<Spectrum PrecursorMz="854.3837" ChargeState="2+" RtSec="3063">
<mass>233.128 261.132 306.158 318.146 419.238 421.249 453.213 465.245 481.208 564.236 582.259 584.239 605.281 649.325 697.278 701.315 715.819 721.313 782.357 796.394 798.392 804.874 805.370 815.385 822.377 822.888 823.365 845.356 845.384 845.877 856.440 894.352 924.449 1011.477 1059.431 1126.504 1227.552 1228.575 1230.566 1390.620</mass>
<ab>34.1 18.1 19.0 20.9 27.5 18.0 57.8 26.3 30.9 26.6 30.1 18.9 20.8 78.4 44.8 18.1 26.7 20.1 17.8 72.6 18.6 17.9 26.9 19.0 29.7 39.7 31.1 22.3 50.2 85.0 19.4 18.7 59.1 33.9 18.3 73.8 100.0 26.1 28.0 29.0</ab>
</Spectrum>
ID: M[Oxidation]LGYTDSQFTELMR 99%
Chemical formula: C73H114N18O25S2
Error: -6.8 ppm
Bond coverage: 9 of 13
Precursor neutral mass: 1706.753 Da
Specificity: one end was not made by the enzyme
Order not fixed by the main ion series: M1-G3, T10-E11, M13-R14
Ions assigned:
306.16,y2 +MR
419.24,y3 +L
649.33,y5 +TE
796.39,y6 +F
924.45,y7 +Q
1011.48,y8 +S
1126.50,y9 +D
1227.55,y10 +T
1390.62,y11 +Y
318.15,b3 +M[Oxidation]LG
481.21,b4 +Y
582.26,b5 +T
697.28,b6 +D
1059.43,b9 +SQF
605.28,y10-H2O++
715.82,y12-NH3++
564.24,b5-H2O
894.35,b8-H2O
233.13,a2
453.21,a4
822.38,prec-CH4SO++
845.38,prec-H2O++
845.88,prec-NH3++

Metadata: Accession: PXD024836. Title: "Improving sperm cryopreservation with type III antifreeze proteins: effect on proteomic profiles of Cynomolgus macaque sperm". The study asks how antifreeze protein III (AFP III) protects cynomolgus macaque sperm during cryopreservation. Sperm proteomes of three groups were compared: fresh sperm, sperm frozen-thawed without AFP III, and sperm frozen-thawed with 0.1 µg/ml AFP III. Conditions of this sample: organism: Macaca fascicularis; material: sperm. Protease for the digest: trypsin. The mass spectrometer used for acquisition was timsTOF Pro.